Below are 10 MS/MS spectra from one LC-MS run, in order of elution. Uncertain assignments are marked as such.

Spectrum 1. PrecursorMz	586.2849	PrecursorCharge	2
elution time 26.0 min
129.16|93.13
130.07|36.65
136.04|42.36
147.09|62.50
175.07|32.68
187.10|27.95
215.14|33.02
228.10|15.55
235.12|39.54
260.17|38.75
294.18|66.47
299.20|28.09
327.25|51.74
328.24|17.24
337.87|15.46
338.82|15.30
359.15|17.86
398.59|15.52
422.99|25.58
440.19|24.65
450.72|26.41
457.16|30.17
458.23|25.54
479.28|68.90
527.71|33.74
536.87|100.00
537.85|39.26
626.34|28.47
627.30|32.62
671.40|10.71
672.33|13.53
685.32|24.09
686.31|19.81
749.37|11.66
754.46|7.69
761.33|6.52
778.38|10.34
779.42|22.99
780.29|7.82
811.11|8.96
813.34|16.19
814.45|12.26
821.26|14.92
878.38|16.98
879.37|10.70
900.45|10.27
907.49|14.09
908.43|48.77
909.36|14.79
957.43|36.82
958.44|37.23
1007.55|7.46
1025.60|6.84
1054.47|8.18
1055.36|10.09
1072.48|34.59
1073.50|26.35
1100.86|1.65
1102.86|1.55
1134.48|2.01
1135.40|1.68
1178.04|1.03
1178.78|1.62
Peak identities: 129.16 = y(1)-H2O | 147.09 = y(1) | 187.10 = a(2) | 215.14 = b(2) | 294.18 = y(2) | 359.15 = b(4) | 450.72 = y(7)++ | 479.28 = y(8)++ | 536.87 = y(9)++ | 685.32 = y(5) | 749.37 = b(7) | 813.34 = y(6) | 878.38 = b(8) | 879.37 = b(8) M+1 | 900.45 = y(7) | 957.43 = y(8) | 1007.55 = b(9)-H2O | 1025.60 = b(9) | 1054.47 = y(9)-H2O | 1055.36 = y(9)-NH3 | 1072.48 = y(9) | 1073.50 = y(9) M+1
What it could be:
  VDGSKFDEFK (prob. 99%)

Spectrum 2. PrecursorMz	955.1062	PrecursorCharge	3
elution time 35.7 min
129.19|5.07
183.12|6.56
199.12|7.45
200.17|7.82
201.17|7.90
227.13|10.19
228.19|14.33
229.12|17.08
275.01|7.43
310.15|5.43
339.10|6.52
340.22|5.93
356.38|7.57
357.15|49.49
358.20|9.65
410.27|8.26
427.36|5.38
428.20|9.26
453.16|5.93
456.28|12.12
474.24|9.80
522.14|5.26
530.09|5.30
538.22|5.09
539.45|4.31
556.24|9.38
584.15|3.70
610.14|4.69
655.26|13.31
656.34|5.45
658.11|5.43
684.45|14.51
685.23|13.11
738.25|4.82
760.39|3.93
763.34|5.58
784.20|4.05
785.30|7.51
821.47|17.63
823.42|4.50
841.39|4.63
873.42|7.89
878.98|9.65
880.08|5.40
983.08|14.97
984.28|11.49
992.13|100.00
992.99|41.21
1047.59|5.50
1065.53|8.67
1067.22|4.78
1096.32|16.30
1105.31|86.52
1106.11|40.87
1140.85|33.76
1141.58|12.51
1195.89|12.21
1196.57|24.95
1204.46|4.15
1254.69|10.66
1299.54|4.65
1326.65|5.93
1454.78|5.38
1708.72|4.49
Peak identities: -
What it could be: unidentified

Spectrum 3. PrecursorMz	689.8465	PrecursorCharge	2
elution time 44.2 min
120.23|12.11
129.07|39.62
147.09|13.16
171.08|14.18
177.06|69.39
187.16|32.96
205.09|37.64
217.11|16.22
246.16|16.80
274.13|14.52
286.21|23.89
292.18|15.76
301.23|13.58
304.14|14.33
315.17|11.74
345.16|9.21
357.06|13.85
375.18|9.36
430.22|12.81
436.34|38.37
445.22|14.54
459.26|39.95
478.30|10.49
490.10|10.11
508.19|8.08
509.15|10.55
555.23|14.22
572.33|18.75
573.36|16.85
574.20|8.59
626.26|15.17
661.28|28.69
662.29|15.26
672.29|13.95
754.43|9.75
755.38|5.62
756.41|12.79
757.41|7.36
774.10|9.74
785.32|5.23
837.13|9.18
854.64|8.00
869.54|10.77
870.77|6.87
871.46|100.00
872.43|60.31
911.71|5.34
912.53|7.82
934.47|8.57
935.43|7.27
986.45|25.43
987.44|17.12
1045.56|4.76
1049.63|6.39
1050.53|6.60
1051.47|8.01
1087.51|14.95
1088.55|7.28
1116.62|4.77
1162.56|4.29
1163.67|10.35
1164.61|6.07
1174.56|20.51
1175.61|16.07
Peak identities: 177.06 = a(2) | 187.16 = b(2)-H2O | 205.09 = b(2) | 246.16 = y(2) | 274.13 = b(3)-H2O | 292.18 = b(3) | 375.18 = b(4)-H2O | 436.34 = y(8)++ | 445.22 = y(4) | 490.10 = b(5)-H2O | 508.19 = b(5) | 661.28 = y(6) | 662.29 = y(6) M+1 | 756.41 = y(7)-H2O | 871.46 = y(8) | 872.43 = y(8) M+1 | 934.47 = b(9) | 986.45 = y(9) | 987.44 = y(9) M+1 | 1045.56 = b(10)-NH3 | 1087.51 = y(10) | 1088.55 = y(10) M+1 | 1174.56 = y(11) | 1175.61 = y(11) M+1
What it could be:
  GFSTDPISEQAKV (prob. 99%)

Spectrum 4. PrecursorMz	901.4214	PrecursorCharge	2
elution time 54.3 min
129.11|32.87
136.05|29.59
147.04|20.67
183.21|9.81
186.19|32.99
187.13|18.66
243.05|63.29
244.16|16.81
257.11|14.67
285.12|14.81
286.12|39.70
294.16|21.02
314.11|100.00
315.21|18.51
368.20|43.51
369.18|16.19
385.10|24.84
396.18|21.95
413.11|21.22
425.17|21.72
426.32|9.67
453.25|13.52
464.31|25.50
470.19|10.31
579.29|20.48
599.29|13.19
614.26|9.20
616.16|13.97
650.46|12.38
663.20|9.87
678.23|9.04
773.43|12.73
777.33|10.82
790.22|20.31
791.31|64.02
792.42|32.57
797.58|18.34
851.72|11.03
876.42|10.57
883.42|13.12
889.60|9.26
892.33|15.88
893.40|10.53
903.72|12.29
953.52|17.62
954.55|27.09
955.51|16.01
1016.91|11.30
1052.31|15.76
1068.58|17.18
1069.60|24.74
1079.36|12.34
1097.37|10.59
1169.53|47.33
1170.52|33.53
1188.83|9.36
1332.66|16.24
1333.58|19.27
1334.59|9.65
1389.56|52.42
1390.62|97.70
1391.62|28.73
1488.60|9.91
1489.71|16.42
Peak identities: 129.11 = b(2) or y(1)-H2O | 136.05 = Y immonium | 147.04 = y(1) | 243.05 = b(3) | 286.12 = a(4) | 294.16 = y(2) | 314.11 = b(4) | 385.10 = a(5) | 396.18 = b(5)-NH3 | 413.11 = b(5) | 453.25 = b(6)-NH3 | 464.31 = y(4) | 470.19 = b(6) | 579.29 = y(5) | 616.16 = b(7)-NH3 | 773.43 = y(7)-H2O | 791.31 = y(7) | 792.42 = y(7) M+1 | 892.33 = precursor-H2O++ | 954.55 = y(8) | 955.51 = y(8) M+1 | 1068.58 = y(9) | 1169.53 = y(10) | 1170.52 = y(10) M+1 | 1332.66 = y(11) | 1389.56 = y(12) | 1488.60 = y(13)
What it could be:
  GANAVGYTNYPDN(+0.98)AVFK (prob. 98%)

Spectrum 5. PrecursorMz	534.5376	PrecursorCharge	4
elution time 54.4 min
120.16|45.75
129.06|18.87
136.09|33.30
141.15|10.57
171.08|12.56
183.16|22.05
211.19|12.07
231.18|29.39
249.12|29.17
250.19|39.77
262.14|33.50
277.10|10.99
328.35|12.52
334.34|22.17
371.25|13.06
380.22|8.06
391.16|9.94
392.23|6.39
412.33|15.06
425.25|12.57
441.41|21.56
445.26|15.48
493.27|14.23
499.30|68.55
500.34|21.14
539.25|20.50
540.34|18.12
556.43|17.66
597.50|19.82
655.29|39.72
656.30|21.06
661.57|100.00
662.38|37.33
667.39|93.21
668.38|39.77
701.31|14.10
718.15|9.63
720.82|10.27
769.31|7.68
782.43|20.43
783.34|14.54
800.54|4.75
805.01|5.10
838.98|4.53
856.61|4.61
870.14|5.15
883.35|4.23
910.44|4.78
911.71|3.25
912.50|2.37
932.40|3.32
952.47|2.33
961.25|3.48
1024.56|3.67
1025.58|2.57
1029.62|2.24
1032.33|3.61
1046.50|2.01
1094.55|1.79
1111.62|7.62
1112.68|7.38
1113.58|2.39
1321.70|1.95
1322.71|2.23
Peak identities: -
What it could be: unassigned

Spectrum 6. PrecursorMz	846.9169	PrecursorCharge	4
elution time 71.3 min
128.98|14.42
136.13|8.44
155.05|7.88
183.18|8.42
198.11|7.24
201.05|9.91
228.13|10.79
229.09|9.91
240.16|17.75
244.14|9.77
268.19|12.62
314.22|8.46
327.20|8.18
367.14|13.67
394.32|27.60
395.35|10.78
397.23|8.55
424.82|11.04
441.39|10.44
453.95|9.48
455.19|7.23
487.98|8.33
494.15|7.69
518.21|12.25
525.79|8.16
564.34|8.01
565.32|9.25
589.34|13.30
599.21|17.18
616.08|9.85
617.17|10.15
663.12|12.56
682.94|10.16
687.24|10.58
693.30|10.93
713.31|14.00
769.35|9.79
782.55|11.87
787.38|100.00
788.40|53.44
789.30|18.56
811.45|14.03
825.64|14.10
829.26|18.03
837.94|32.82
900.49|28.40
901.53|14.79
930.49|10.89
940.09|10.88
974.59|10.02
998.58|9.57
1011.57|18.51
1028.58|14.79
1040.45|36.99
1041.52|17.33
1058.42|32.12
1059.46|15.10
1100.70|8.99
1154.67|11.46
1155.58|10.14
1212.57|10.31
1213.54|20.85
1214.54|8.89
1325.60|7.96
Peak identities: 394.32 = y(8)++ | 494.15 = b(12)++ | 518.21 = y(5) | 589.34 = y(6) | 616.08 = b(7) | 687.24 = b(8) | 769.35 = y(8)-H2O | 787.38 = y(8) | 788.40 = y(8) M+1 | 811.45 = b(20)-H2O++ or b(10)-H2O | 829.26 = b(10) | 900.49 = y(9) | 901.53 = y(9) M+1 | 930.49 = b(11) | 1011.57 = y(10)-NH3 | 1028.58 = y(10) | 1040.45 = b(13)-H2O or b(26)-H2O++ | 1058.42 = b(13) | 1059.46 = b(13) M+1 | 1212.57 = b(15) | 1213.54 = y(12) | 1214.54 = y(12) M+1 | 1325.60 = b(16)
What it could be:
  DMTGPGGAAATGAPGIVGGTVGAGSSANAQLPTAGNAEK at M+3 (prob. 90%)

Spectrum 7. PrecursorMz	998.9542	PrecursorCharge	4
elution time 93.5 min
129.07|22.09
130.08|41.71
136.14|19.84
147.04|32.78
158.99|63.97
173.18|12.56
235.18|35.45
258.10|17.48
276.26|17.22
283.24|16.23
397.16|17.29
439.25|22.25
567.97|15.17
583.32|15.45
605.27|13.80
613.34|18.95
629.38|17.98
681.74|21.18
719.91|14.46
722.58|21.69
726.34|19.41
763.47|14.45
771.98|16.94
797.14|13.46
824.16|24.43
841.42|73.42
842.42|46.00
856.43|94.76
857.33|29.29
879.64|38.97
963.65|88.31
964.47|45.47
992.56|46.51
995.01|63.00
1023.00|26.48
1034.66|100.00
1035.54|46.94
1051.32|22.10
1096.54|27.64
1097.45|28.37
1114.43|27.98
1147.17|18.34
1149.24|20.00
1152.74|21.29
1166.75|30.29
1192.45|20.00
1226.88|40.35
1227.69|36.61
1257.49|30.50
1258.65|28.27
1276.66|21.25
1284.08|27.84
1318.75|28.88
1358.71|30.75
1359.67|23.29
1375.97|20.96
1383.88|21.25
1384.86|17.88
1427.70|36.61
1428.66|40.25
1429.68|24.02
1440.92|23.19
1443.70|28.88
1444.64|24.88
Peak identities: 136.14 = Y immonium | 147.04 = y(1) | 158.99 = W immonium | 258.10 = y(2)-H2O | 276.26 = y(2) | 439.25 = y(3) | 613.34 = b(5) | 629.38 = y(10)++ | 722.58 = y(11)++ | 726.34 = b(6) | 771.98 = y(12)++ | 841.42 = b(7) | 842.42 = b(7) M+1 | 856.43 = b(14)++ | 963.65 = b(16)++ | 1034.66 = y(17)++ | 1096.54 = b(9)-H2O | 1097.45 = b(9)-NH3 or b(19)++ | 1114.43 = b(9) | 1152.74 = b(20)-H2O++ | 1257.49 = y(10) | 1383.88 = y(23)++ | 1443.70 = y(11) | 1444.64 = y(11) M+1
What it could be:
  RVENNLDWSLM(+15.99)CPHE(-18.01)CPGLEEVWGDKFEELYEK (prob. 60%)
  RVENNLDWSLM(+15.99)CPHECPGLEE(-18.01)VWGDKFEELYEK (prob. 5%)
  RVENNLDWSLM(+15.99)CPHECPGLE(-18.01)EVWGDKFEELYEK (prob. 5%)
  RVENNLDWSLMCPH(+15.99)E(-18.01)CPGLEEVWGDKFEELYEK (prob. 5%)
Localization is not certain.

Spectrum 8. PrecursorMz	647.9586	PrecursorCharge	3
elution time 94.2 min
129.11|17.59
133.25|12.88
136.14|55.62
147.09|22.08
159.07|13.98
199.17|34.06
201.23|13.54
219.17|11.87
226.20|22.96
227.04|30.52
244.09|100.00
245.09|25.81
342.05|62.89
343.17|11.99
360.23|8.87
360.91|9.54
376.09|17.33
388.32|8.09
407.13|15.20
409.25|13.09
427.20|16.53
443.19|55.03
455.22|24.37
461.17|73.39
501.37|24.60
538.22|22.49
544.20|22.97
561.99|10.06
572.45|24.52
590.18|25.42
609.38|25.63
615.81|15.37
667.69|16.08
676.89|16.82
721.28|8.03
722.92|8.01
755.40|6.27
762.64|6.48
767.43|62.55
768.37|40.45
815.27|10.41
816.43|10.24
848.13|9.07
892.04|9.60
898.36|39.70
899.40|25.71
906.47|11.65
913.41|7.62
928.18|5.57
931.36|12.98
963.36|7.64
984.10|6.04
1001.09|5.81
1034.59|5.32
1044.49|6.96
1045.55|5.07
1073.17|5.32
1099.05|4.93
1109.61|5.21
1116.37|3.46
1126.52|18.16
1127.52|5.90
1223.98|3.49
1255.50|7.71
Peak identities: 129.11 = y(1)-H2O | 136.14 = Y immonium | 147.09 = y(1) | 226.20 = y(2)-H2O | 244.09 = y(2) | 376.09 = b(3) | 407.13 = y(3) | 461.17 = a(4) | 538.22 = y(4) | 590.18 = b(5) | 609.38 = y(5) | 667.69 = b(12)++ or y(12)-H2O++ | 676.89 = y(12)++ | 767.43 = y(7) | 898.36 = y(8) or b(16)++ | 913.41 = b(8)-H2O | 931.36 = b(8) | 1044.49 = b(9) | 1045.55 = b(9) M+1 | 1126.52 = y(10) | 1127.52 = y(10) M+1 | 1255.50 = y(11)
What it could be:
  YD(-18.01)DITPEDIMSAAMYPK (prob. 40%)
  YDD(-18.01)ITPEDIMSAAMYPK (prob. 40%)
Localization is not certain.

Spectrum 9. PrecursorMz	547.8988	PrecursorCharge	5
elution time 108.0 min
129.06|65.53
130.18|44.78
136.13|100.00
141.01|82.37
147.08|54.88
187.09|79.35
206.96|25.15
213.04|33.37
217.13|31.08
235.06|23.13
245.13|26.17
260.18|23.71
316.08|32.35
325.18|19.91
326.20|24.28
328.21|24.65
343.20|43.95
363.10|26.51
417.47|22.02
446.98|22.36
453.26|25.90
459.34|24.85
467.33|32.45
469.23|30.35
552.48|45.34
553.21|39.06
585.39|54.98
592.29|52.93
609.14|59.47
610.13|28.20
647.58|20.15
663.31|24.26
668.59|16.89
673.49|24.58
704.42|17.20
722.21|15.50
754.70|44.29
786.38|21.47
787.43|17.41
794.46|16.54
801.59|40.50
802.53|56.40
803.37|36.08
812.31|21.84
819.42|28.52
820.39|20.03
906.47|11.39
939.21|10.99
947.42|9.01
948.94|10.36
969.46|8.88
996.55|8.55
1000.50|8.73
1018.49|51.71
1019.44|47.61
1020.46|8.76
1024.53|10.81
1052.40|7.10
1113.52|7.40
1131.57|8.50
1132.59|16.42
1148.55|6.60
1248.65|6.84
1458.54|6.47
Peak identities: 129.06 = y(1)-H2O | 136.13 = Y immonium | 147.08 = y(1) | 187.09 = b(2) | 260.18 = y(2) | 316.08 = b(3) | 592.29 = y(10)++ or y(5)-NH3 | 609.14 = y(5) | 610.13 = y(5) M+1 | 663.31 = b(6) | 754.70 = y(13)++ | 812.31 = b(16)++ | 819.42 = y(7)-NH3 | 1000.50 = b(10)-H2O | 1018.49 = b(10) | 1113.52 = b(11)-H2O | 1131.57 = b(11)
What it could be:
  ADEAYLIGKGLPPVQAYLNIPDIIK with an aluminium ion in place of three protons (+23.958 Da); the site is not settled (prob. 90%)

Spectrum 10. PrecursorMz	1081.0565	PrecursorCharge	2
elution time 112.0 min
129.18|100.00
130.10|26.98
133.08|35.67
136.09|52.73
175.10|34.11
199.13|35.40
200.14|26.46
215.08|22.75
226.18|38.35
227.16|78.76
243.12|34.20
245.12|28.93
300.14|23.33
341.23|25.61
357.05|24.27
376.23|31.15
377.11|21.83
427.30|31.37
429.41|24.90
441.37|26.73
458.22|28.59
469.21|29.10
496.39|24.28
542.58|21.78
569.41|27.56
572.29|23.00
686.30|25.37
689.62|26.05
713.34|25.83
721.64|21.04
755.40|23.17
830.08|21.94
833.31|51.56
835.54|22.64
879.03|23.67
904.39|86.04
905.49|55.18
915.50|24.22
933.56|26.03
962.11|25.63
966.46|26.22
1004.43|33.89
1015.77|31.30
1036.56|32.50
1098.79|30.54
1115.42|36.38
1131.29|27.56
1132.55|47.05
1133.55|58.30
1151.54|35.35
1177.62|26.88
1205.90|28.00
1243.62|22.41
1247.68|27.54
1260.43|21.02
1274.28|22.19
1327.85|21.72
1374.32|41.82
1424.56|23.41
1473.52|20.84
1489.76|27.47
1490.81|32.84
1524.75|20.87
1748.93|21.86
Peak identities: 175.10 = y(1) | 199.13 = a(2) | 227.16 = b(2) | 458.22 = y(4) | 469.21 = b(4) | 572.29 = y(5) | 686.30 = y(6) | 833.31 = y(7) | 904.39 = y(8) | 905.49 = y(8) M+1 | 915.50 = b(8) | 1132.55 = y(10) | 1489.76 = y(13)
What it could be:
  LLLEAMDELEVAFNNPSVR at M+1 (prob. 99%)

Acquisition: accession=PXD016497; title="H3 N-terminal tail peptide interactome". The sample under study is from Xenopus laevis. Sample conditions: material: egg extract; extract: biotinylated H3.3 N-terminal tail peptide pull-down, streptavidin beads. Digestion of the proteins employed trypsin. Data were collected with HCD fragmentation on Orbitrap Fusion. The fragment scans are low resolution (about ±0.5 m/z).